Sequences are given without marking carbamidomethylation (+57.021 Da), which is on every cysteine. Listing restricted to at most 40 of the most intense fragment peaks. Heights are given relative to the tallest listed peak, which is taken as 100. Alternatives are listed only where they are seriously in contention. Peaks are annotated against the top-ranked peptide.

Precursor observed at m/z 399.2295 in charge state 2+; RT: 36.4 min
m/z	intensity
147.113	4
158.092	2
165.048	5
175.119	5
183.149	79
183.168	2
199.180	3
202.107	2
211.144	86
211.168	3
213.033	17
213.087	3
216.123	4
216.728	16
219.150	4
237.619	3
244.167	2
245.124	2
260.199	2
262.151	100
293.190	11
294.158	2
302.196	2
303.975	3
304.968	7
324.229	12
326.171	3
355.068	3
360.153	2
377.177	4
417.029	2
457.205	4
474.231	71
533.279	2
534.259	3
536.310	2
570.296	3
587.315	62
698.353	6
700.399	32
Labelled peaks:
  175.119 y1+
  262.151 y2+
  377.177 y3+
  474.231 y4+
  237.619 y4++
  587.315 y5+
  294.158 y5++
  700.399 y6+
  211.144 b2+
  324.229 b3+
  536.310 b5+
  158.092 y1-NH3+
  245.124 y2-NH3+
  360.153 y3-NH3+
  457.205 y4-NH3+
  183.149 a2+
  213.087 internal PD
  326.171 internal LPD
Best candidate: PLLPDSR
Confidence: very strong, 99%
Modifications: none
Elemental formula: C35H60N10O11
Calculated monoisotopic mass: 796.4443 Da
Precursor mass error: +0.2 ppm
Explained intensity: 82%
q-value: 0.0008
Source protein: Protein NDRG4 isoform X1 (ndrg4, A0AB32TCE3)
Protein's organism: Danio rerio
Precursor neutral mass: 796.444 Da

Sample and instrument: Species: Danio rerio. Sample conditions: material: photoreceptor outer segments (retina); genotype: bbs1 knockout; time: adult, 5 months; extract: sucrose gradient enriched outer segments. Digestion of the proteins employed trypsin. Instrument: Q Exactive HF (fragmentation by HCD).